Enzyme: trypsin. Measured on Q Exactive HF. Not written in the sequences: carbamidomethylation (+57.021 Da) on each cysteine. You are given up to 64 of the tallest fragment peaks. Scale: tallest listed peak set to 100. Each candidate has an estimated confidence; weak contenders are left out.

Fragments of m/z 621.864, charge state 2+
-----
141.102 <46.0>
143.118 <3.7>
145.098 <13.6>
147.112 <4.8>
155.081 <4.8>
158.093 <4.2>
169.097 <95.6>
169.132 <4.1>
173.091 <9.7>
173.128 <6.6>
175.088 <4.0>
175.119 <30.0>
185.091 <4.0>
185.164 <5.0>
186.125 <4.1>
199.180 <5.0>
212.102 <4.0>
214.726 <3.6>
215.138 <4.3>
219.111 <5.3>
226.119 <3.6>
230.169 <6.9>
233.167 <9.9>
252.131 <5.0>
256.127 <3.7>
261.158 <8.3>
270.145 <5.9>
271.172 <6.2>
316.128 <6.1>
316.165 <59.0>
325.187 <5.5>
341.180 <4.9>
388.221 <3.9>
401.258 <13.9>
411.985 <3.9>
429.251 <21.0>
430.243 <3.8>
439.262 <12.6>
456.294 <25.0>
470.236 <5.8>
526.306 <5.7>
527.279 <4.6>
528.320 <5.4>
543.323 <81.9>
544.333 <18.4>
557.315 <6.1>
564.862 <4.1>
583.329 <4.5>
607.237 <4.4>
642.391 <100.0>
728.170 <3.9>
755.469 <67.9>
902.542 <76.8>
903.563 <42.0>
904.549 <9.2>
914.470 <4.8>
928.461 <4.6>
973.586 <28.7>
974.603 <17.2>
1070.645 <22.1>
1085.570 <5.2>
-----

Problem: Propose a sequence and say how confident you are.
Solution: ATPAFLVSPALR
Probability correct: 99%

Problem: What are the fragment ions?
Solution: 642.39 is y6+ | 169.10 is internal-PA | 543.32 is y5+ | 902.54 is y8+ | 755.47 is y7+ | 316.17 is internal-PAF | 141.10 is internal-PA-CO | 175.12 is y1+ | 973.59 is y9+ | 456.29 is y4+ | 1070.65 is y10+ | 429.25 is internal-PAFL | 145.10 is a2+ | 439.26 is y4-NH3+ | 173.09 is b2+ | 261.16 is internal-FL | 271.17 is y2-NH3+ | 270.15 is b3+ | 470.24 is b5-H2O+ | 526.31 is y5-NH3+ | 528.32 is internal-PAFLV | 219.11 is internal-AF | 252.13 is b3-H2O+ | 341.18 is b4+ | 155.08 is b2-H2O+ | 583.33 is b6-H2O+ | 158.09 is y1-NH3+ | 185.09 is internal-SP | 256.13 is internal-SPA

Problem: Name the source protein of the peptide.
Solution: Izumo sperm-egg fusion protein 4 (IZUMO4, Q1ZYL8), residues 199 to 210.

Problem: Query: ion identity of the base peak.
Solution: The peak at m/z 642.391 comes from y6+, that is, the last 6 residues (VSPALR), charge 1+.

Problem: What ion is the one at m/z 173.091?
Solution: The ion observed at m/z 173.091 is b2+. It represents the first 2 residues (AT), charge 1+.

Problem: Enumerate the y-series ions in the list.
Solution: y1, y4, y5, y6, y7, y8, y9 and y10.